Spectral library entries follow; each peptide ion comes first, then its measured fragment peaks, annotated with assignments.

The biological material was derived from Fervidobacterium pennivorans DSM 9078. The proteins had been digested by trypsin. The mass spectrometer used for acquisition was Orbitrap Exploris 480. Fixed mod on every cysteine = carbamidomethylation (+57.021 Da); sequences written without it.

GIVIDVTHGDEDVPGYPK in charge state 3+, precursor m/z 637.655
* 120.081   75
* 129.102   61 = y1-18
* 130.065   7
* 130.086   14 = y1-17
* 136.075   38 = imm. Y
* 143.118   100 = a2
* 147.113   28 = y1
* 155.118   7
* 171.113   50 = b2
* 172.073   8
* 175.086   22
* 175.119   16
* 183.149   9
* 185.165   19
* 193.098   12
* 201.123   7
* 213.160   7
* 221.092   6
* 225.159   7
* 226.155   10 = y2-18
* 226.531   20
* 226.563   83
* 229.155   7
* 235.107   68
* 244.166   70 = y2
* 246.183   6
* 249.122   6
* 261.090   17
* 263.103   7
* 270.181   17 = b3
* 272.172   6
* 276.103   6
* 328.187   8 = VID internal
* 463.167   7
* 531.794   7
* 559.778   7 = b11-18^2
* 561.301   34 = y5
* 604.812   12
* 607.278   12 = y11^2
* 653.258   6
* 657.804   11 = y12^2
* 658.296   8
* 660.366   9 = y6
* 697.379   22
* 760.388   7
* 764.846   14 = y14^2
* 765.351   14 = y14^2 13C
* 810.460   8
* 811.461   8
* 821.391   20 = y15^2
* 867.411   6
* 869.341   7
* 871.433   9
* 886.408   6
* 968.399   7
* 982.405   8
* 1012.536   7
* 1076.479   16 = y10
* 1081.481   18
* 1180.543   9
* 1213.536   7 = y11
* 1214.536   8 = y11 13C
* 1236.520   6
* 1314.562   6
Posterior probability: 99%

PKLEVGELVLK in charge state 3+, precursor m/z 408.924
* 120.081   22
* 129.102   100 = y1-18
* 130.086   31 = y1-17
* 136.076   10
* 141.066   5
* 147.044   58
* 147.113   57 = y1
* 157.097   7
* 159.076   11
* 166.086   8
* 175.119   10
* 183.114   6
* 185.165   13
* 187.071   13
* 201.124   5
* 211.641   6
* 213.160   12
* 215.139   7
* 218.150   15
* 220.646   7
* 225.159   10
* 226.156   14 = b2
* 226.553   61
* 229.119   6
* 232.133   5
* 236.678   5 = y4^2
* 242.186   14 = y2-18
* 243.134   9
* 247.671   12
* 260.197   45 = y2
* 261.173   7
* 261.204   5
* 261.667   19
* 270.181   45
* 280.203   6
* 300.154   22 = GEL internal
* 318.145   5
* 331.237   5
* 339.239   7 = b3
* 342.201   16 = LEV internal
* 359.266   18 = y3
* 371.230   7 = KLE internal
* 388.230   24
* 399.223   31 = LEVG internal
* 428.245   5
* 446.258   11
* 460.250   5
* 468.282   12 = b4
* 472.350   26 = y4
* 475.261   33
* 525.305   8
* 527.320   6
* 559.345   9
* 583.379   6 = y5-18
* 588.348   5
* 601.389   7 = y5
* 640.410   19 = y6-18
* 654.341   5
* 658.415   35 = y6
* 672.430   12
* 677.379   5
* 753.417   12 = b7
* 754.411   6
* 866.499   11 = b8
Posterior probability: 99%

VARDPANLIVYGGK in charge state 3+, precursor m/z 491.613
* 120.081   57
* 129.103   62 = y1-18
* 130.087   16 = y1-17
* 133.043   9
* 136.076   100 = imm. Y
* 143.118   13 = a2
* 147.113   25 = y1
* 173.129   15
* 175.119   30
* 185.165   22 = IV-28 internal
* 199.182   11
* 200.140   8
* 201.124   11
* 204.134   16 = y2
* 213.161   9 = IV internal
* 221.093   8 = YG internal
* 221.625   8 = b4^2
* 226.541   9
* 231.098   78
* 233.165   11
* 235.145   9
* 249.160   22
* 261.157   59 = y3
* 267.117   16
* 269.113   10
* 291.672   15
* 356.204   10
* 362.691   11 = b7^2
* 384.714   14
* 396.724   19
* 419.236   8 = b8^2
* 424.221   58 = y4
* 434.252   9
* 442.242   16 = b4
* 453.265   12
* 460.254   13
* 511.263   9
* 513.352   28
* 514.365   15
* 523.289   70 = y5
* 539.296   9 = b5
* 574.339   11
* 582.342   7
* 586.339   7
* 610.331   28 = b6
* 625.308   11
* 626.436   8
* 627.449   8
* 636.375   32 = y6
* 684.407   9
* 685.407   11
* 686.411   13
* 724.375   72 = b7
* 749.464   9 = y7
* 767.420   8
* 768.419   25
* 784.330   8
* 789.502   9
* 790.506   13
* 809.471   19 = a8
* 837.459   30 = b8
* 849.482   7
* 891.554   10
* 978.589   12
Posterior probability: 99%